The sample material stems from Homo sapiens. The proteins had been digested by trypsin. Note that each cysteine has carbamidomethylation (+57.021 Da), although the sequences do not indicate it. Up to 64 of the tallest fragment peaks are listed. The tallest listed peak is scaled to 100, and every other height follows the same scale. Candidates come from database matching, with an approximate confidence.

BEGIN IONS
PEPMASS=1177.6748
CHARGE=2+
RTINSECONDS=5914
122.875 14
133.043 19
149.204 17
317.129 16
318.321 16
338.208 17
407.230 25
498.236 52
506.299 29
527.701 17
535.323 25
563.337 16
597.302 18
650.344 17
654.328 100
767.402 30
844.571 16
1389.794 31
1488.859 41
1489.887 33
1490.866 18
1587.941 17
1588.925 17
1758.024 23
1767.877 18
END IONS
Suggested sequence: (pyro)-QILCVGLVVLDVISLVDKYPK, 99%
Modifications: cyclisation to pyroglutamate on the N-terminus
Elemental formula: C110H184N24O30S
Calculated mass: 2353.3331 Da
Mass error: +0.8 ppm
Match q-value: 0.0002
Protein match: Ketohexokinase (KHK, P50053)
Residues: 5-25
Organism: Homo sapiens
Residues the ladder does not order: Q1-L3, L10-V16, Y19-K21
Peak assignments: 654.328 is b6+ | 498.236 is b4+ | 1488.859 is y13+ | 1389.794 is y12+ | 767.402 is b7+ | 535.323 is y4+ | 407.230 is y3+ | 1758.024 is y16+ | 133.043 is C(cam) immonium | 597.302 is b5+ | 338.208 is b3+ | 1587.941 is y14+ | 1588.925 is b15-NH3+ | 650.344 is y5+ | 317.129 is int. CVG